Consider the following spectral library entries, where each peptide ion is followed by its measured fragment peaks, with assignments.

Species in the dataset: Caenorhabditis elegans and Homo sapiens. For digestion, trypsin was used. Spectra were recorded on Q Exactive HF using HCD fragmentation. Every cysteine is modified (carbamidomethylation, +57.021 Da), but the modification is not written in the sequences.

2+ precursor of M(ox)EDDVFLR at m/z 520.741
> Masse 72.081 Int. 57 [imm V]
> Masse 74.061 Int. 20
> Masse 84.045 Int. 18 [imm E-H2O]
> Masse 84.081 Int. 18
> Masse 86.097 Int. 100 [imm L/I]
> Masse 87.056 Int. 6
> Masse 101.071 Int. 13
> Masse 102.055 Int. 17 [imm E]
> Masse 102.092 Int. 8
> Masse 106.050 Int. 7
> Masse 110.072 Int. 42
> Masse 120.081 Int. 43 [imm F]
> Masse 129.102 Int. 42
> Masse 130.087 Int. 19
> Masse 136.076 Int. 29
> Masse 143.117 Int. 6
> Masse 147.113 Int. 33
> Masse 159.092 Int. 8
> Masse 175.119 Int. 43 [y1]
> Masse 177.102 Int. 7
> Masse 185.092 Int. 11
> Masse 199.108 Int. 6
> Masse 201.123 Int. 7
> Masse 215.139 Int. 17
> Masse 233.128 Int. 7
> Masse 243.133 Int. 10
> Masse 244.165 Int. 8
> Masse 249.090 Int. 8 [a2]
> Masse 260.197 Int. 9
> Masse 261.123 Int. 14
> Masse 288.203 Int. 7 [y2]
> Masse 299.062 Int. 8
> Masse 313.186 Int. 7
> Masse 373.209 Int. 26
> Masse 435.271 Int. 18 [y3]
> Masse 488.740 Int. 7 [precursor-CH4SO++]
> Masse 534.339 Int. 9 [y4]
> Masse 649.377 Int. 9
> Masse 764.394 Int. 11 [y6]
> Masse 903.423 Int. 10
Reliability: 99%

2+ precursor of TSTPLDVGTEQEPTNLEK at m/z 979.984
> Masse 147.113 Int. 25 [y1]
> Masse 171.076 Int. 17 [b2-H2O]
> Masse 175.119 Int. 14
> Masse 183.150 Int. 39 [int(PL-CO)]
> Masse 199.107 Int. 11 [int(TP)]
> Masse 201.122 Int. 12
> Masse 204.134 Int. 13
> Masse 211.144 Int. 24 [int(PL)]
> Masse 216.097 Int. 15 [int(TN)]
> Masse 258.144 Int. 12 [y2-H2O]
> Masse 272.123 Int. 16 [b3-H2O]
> Masse 294.182 Int. 11
> Masse 295.139 Int. 9
> Masse 302.714 Int. 12
> Masse 326.171 Int. 100 [int(PLD)]
> Masse 327.170 Int. 13
> Masse 364.234 Int. 13
> Masse 397.244 Int. 22
> Masse 408.222 Int. 11
> Masse 425.238 Int. 19 [int(PLDV)]
> Masse 427.217 Int. 21 [int(TPLD)]
> Masse 503.278 Int. 10 [y4]
> Masse 555.276 Int. 9 [int(PTNLE)]
> Masse 701.383 Int. 72 [y6]
> Masse 830.420 Int. 11 [y7]
> Masse 835.416 Int. 15 [y15++]
> Masse 835.907 Int. 11
> Masse 939.428 Int. 11
> Masse 958.473 Int. 13 [y8]
> Masse 969.450 Int. 13
> Masse 1087.523 Int. 11 [y9]
> Masse 1142.019 Int. 9
> Masse 1188.573 Int. 12 [y10]
> Masse 1228.567 Int. 10 [y11-NH3]
> Masse 1245.593 Int. 73 [y11]
> Masse 1262.592 Int. 14
> Masse 1344.674 Int. 32 [y12]
> Masse 1459.701 Int. 36 [y13]
> Masse 1460.677 Int. 15
> Masse 1669.808 Int. 12 [y15]
Reliability: 99%